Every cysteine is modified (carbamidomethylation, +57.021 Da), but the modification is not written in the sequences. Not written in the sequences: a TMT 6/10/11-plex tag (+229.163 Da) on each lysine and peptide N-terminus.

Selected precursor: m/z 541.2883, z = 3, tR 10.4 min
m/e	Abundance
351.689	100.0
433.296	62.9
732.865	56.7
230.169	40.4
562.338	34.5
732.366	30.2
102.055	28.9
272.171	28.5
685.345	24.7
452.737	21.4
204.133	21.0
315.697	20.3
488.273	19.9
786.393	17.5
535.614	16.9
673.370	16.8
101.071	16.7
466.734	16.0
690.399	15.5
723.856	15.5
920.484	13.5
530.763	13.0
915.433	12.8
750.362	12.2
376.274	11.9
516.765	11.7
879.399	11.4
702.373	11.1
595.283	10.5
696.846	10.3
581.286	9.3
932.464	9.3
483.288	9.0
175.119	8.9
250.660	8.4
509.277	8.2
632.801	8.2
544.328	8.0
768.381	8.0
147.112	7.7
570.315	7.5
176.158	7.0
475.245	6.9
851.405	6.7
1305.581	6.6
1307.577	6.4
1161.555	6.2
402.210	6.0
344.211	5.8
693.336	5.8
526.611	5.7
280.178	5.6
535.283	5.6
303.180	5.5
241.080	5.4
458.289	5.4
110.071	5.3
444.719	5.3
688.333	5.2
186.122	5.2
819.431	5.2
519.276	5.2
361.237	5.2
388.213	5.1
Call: NRSDTEQEGK
Conf.: 0.99
Modified residues: only the fixed ones; Error: -2.6 ppm; Share of listed intensity explained: 56%; Bonds covered: 8 of 9; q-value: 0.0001; Order not fixed by the main ion series: S3-D4
Assignments: 101.07 imm(Q) | 102.06 imm(E) | 230.17 intact tag | 250.66 b2²⁺ | 344.21 b1 | 351.69 b4²⁺ | 376.27 y1 | 402.21 b5²⁺ | 433.30 y2 | 466.73 b6²⁺ | 483.29 b2-NH3 | 530.76 b7²⁺ | 535.28 parent-H2O³⁺ | 535.61 parent-NH3³⁺ | 544.33 y3-H2O | 562.34 y3 | 570.32 b3-NH3 | 595.28 b8²⁺ | 673.37 y4-NH3 | 685.35 b4-NH3 | 690.40 y4 | 702.37 b4 | 786.39 b5-NH3 | 819.43 y5 | 915.43 b6-NH3 | 920.48 y6 | 932.46 b6

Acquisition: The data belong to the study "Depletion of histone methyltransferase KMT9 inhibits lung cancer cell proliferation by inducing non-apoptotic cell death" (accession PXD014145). Sample origin: Homo sapiens. Recorded for this sample: strain: A549; material: cells; time: 3 days after transfection; medium: DMEM with 10% fetal calf serum; mixed conditions: siControl and siKMT9alpha knock-down, 4 replicates each. The sample was digested using trypsin. Acquired on Q Exactive with HCD.